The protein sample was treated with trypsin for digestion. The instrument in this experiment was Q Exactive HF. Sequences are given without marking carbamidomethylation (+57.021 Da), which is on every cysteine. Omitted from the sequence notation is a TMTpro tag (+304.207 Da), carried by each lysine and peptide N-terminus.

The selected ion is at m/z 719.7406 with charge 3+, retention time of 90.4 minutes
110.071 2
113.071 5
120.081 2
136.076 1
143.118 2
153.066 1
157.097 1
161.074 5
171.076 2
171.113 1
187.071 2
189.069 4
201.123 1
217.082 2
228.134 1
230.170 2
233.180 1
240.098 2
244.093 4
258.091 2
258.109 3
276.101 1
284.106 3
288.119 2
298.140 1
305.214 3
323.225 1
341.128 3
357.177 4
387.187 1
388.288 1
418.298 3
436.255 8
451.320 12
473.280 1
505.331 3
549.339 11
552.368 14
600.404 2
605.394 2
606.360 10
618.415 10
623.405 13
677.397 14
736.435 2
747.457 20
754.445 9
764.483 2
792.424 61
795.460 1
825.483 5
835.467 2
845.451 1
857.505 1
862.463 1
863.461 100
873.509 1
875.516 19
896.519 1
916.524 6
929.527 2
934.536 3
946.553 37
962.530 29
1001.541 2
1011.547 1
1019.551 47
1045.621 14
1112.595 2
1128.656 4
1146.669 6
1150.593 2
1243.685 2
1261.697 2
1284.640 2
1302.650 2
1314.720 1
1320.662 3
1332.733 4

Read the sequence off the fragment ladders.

The precursor ion at m/z 719.7406 carries charge 3+, so its neutral mass is 2156.200 Da.

We read the y series from the C-terminus, starting from water plus a proton (19.018):
y1 451.320: +432.302 = K(+304.21)
y2 552.368: +101.048 = T
y3 623.405: +71.037 = A
y4 754.445: +131.040 = M
y5 825.483: +71.038 = A
y6 896.519: +71.036 = A
y7 1011.547: +115.028 = D
y8 1112.595: +101.048 = T
Intact peptide (MH+) less the final y ion: 1044.61 = a stretch of undetermined residues

The b series goes from the N-terminus, and its starting value is a proton (1.007):
b1 418.298: +417.291 = L/I with the terminal +304.21
b2 505.331: +87.033 = S
b3 618.415: +113.084 = L/I
b4 747.457: +129.042 = E
b5 875.516: +128.059 = Q
b6 946.553: +71.037 = A
b7 1045.621: +99.068 = V
b8 1146.669: +101.048 = T
b9 1261.697: +115.028 = D
b10 1332.733: +71.036 = A

So the match is ISLEQAVTDAAMATK, and its mass works out to 2156.201 Da. The masses do not tell L from I, so that choice is not read from the ladders.

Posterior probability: 99%
Matched peaks:
mz,ion
258.11,int. DAA
288.12,int. TDA
305.21,intact tag
387.19,int. AVTD
418.30,b1
451.32,y1
505.33,b2
552.37,y2
600.40,b3-18
605.39,y3-18
618.42,b3
623.41,y3
736.44,y4-18
747.46,b4
754.45,y4
825.48,y5
857.51,b5-18
875.52,b5
896.52,y6
929.53,b6-17
946.55,b6
1011.55,y7
1045.62,b7
1112.60,y8
1128.66,b8-18
1146.67,b8
1243.69,b9-18
1261.70,b9
1314.72,b10-18
1332.73,b10